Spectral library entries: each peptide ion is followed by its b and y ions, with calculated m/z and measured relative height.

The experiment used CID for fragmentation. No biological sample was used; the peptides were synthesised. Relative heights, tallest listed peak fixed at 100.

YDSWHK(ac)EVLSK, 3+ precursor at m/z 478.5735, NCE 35
234.145:3 y2
279.098:16 b2
347.229:4 y3
366.130:2 b3
373.226:2 y6^2+
441.756:10 y7^2+
446.297:4 y4
494.712:1 b7^2+
534.795:9 y8^2+
544.246:1 b8^2+
575.340:6 y5
578.311:100 y9^2+
635.825:56 y10^2+
745.445:2 y6

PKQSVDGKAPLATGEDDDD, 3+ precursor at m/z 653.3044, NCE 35
226.155:2 b2
249.072:6 y2
328.174:8 b6^2+
354.214:2 b3
364.099:3 y3
420.732:7 b8^2+
441.246:2 b4
456.251:21 b9^2+
479.126:6 y4
504.777:3 b10^2+
540.314:7 b5
561.319:32 b11^2+
596.838:40 b12^2+
608.168:7 y5
623.775:3 y12^2+
647.362:2 b13^2+
655.341:2 b6
665.190:7 y6
675.872:4 b14^2+
709.799:3 y14^2+
712.362:4 b7
740.394:22 b15^2+
759.334:3 y15^2+
766.237:21 y7
797.907:32 b16^2+
802.850:2 y16^2+
837.274:17 y8
840.457:4 b8
855.421:66 b17^2+
866.879:3 y17^2+
911.495:5 b9
912.934:100 b18^2+
930.927:3 y18^2+
950.359:1 y9
1047.411:11 y10
1118.448:4 y11
1303.565:2 y13

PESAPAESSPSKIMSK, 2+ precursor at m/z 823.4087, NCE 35
314.135:7 b3
365.185:8 y3
385.172:12 b4
478.269:8 y4
547.282:1 y10^2+
553.262:2 b6
606.364:2 y5
631.326:31 y12^2+
641.320:2 b13^2+
666.845:10 y13^2+
682.304:9 b7
693.396:3 y6
706.840:4 b14^2+
710.361:51 y14^2+
750.356:5 b15^2+
769.336:6 b8
774.882:7 y15^2+
790.449:25 y7
856.368:4 b9
877.481:14 y8
964.513:29 y9
1093.556:12 y10
1164.593:8 y11
1168.548:6 b12
1261.646:100 y12
1281.632:10 b13
1332.683:5 y13
1412.673:11 b14
1419.715:9 y14
1499.705:2 b15

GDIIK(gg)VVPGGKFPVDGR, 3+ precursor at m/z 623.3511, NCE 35
232.140:30 y2
272.148:3 y5^2+
286.140:19 b3
345.682:5 y6^2+
347.167:2 y3
370.719:1 b6^2+
399.224:10 b4
409.730:1 y7^2+
438.240:3 y8^2+
446.236:2 y4
466.751:5 y9^2+
468.779:6 b8^2+
515.277:100 y10^2+
543.289:47 y5
564.812:62 y11^2+
589.848:3 b11^2+
614.346:49 y12^2+
641.362:17 b5
663.382:18 b12^2+
690.357:21 y6
735.415:94 y13^2+
740.430:18 b6
791.957:37 y14^2+
818.452:26 y7
839.499:40 b7
847.467:1 b16^2+
848.499:7 y15^2+
932.495:1 y9
936.551:2 b8
1029.548:10 y10
1128.616:1 y11
1178.689:2 b11
1325.758:2 b12

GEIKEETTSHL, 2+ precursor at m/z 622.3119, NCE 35
187.071:1 b2
269.161:11 y2
300.155:2 b3
356.193:5 y3
428.250:3 b4
457.241:6 y4
472.738:31 y8^2+
529.280:100 y9^2+
557.293:57 b5
558.288:17 y5
593.801:2 y10^2+
686.336:7 b6
687.331:16 y6
787.383:3 b7
816.373:41 y7
888.431:4 b8
944.468:16 y8
975.463:11 b9
1057.552:3 y9

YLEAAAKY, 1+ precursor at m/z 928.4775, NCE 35
277.155:1 b2
310.176:3 y2
381.213:3 y3
406.197:3 b3
452.250:2 y4
477.234:5 b4
523.287:7 y5
548.271:13 b5
619.309:28 b6
652.330:4 y6
747.404:100 b7
765.414:6 y7